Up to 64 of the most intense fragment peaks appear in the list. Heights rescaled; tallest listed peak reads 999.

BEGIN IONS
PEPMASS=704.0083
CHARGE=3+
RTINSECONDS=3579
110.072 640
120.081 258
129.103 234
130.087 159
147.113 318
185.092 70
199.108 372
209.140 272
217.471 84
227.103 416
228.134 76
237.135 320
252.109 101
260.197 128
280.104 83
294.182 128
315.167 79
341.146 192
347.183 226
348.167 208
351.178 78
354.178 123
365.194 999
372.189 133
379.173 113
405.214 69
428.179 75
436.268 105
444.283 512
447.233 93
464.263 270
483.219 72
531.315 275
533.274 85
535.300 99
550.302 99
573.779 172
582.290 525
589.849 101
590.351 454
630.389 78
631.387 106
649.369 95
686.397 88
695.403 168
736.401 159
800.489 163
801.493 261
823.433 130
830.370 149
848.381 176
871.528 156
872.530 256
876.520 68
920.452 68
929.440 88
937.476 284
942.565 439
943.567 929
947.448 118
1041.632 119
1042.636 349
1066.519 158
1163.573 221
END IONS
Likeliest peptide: EK[GG]EEFAVPENSSVQQFK
Confidence in the match: secure
Monoisotopic mass: 2109.0015 Da; Share of listed intensity explained: 32%; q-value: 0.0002; Residues whose order the peaks leave open: E1-K2, E3-A6
Matched peaks: 120.081 immonium F, 129.103 y1-18, 130.087 y1-17, 147.113 y1, 294.182 y2, 315.167 int SVQ, 341.146 int PEN, 354.178 b2-18, 372.189 b2, 405.214 y3-17, 428.179 int PENS, 483.219 b3-18, 533.274 y4-17, 550.302 y4, 573.779 y10-17^2, 582.290 y10^2, 649.369 y5, 736.401 y6, 823.433 y7, 830.370 b6-18, 848.381 b6, 920.452 y8-17, 929.440 b7-18, 937.476 y8, 947.448 b7, 1066.519 y9, 1163.573 y10
Probably mixed in: LNHVAAGLVSPSLK, charge 2, m/z 703.41; its peaks: 228.134 b2, 260.197 y2, 365.194 b3, 444.283 y4, 464.263 b4, 531.315 y5, 535.300 b5, 800.489 y8, 871.528 y9, 942.565 y10, 1041.632 y11

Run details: Taxon: Homo sapiens. The sample: strain: U2OS; material: cells; treatment: MG132 (proteasome inhibitor); dose: 10 µM; time: 4 h; medium: DMEM with 10% fetal bovine serum; extract: diGly (K-ε-GG) antibody enrichment; fraction: pool P1. For digestion, trypsin was used. Precursors were fragmented using HCD; instrument: Q Exactive.